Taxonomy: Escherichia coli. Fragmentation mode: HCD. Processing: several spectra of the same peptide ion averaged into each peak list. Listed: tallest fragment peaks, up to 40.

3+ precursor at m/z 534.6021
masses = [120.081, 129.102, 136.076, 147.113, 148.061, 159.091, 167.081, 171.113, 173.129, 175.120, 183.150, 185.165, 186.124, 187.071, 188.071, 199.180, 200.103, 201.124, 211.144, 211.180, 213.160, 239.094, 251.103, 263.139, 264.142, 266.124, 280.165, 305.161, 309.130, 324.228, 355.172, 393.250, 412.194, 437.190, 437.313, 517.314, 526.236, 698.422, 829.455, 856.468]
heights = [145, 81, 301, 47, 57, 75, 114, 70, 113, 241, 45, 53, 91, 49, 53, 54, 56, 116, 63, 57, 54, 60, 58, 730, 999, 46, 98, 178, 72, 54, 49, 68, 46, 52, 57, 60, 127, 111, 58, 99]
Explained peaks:
136.08 → imm(Y)
526.24 → y5
200.10 → y2-H2O
355.17 → y3
412.19 → y4
Peptide call: TTVQAAIDYINGHQA
Probability: 0.60
Also possible: none of these (prob. 0.40)